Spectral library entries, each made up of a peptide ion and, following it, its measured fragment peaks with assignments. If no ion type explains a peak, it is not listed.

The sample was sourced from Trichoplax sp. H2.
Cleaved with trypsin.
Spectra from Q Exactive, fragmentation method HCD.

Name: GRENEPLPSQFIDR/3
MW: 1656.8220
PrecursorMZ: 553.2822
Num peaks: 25
120.080 19 immonium F
157.097 5 int PS-CO
175.119 45 y1
183.149 7 int PL-CO
185.092 8 int PS
211.145 4 int PL
227.103 6 int EP
295.139 7 int PSQ-H2O
313.149 6 int PSQ
333.645 7 b6-NH3^2
342.159 44 b6^2
398.700 14 b7^2
403.228 4 y3
431.724 40 y7^2
457.216 13 b4
550.297 18 y4
558.266 5 a5
586.257 76 b5
678.352 7 y5
683.315 13 b6
765.390 38 y6
768.397 44 a7
796.396 42 b7
844.430 7 y7-H2O
862.440 100 y7
Est. probability: 0.99

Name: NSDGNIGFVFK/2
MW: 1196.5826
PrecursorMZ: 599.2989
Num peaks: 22
84.081 26 immonium K-NH3
86.097 100 immonium L/I
87.056 28 a1
88.040 39 immonium D
120.081 51 immonium F
129.102 43 y1-H2O
130.086 15 y1-NH3
147.113 31 y1
174.087 36 a2
177.102 19 int GF-CO
185.055 8 b2-NH3
202.082 39 b2
205.096 4 int GF
276.169 5 y2-H2O
294.181 34 y2
304.165 8 int GFV
393.250 15 y3
597.341 41 y5
710.417 20 y6
824.466 5 y7
881.485 9 y8
996.509 21 y9
Est. probability: 0.99

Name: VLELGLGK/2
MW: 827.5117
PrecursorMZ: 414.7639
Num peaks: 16
72.081 86 immonium V
84.045 4 immonium E-H2O
84.081 12 immonium K-NH3
86.097 100 immonium L/I
102.055 9 immonium E
129.102 15 y1-H2O
147.113 9 y1
185.165 57 a2
186.123 4 y2-H2O
204.134 9 y2
213.160 13 b2
317.220 3 y3
374.239 10 y4
487.321 4 y5
598.360 3 y6-H2O
616.367 9 y6
Est. probability: 0.99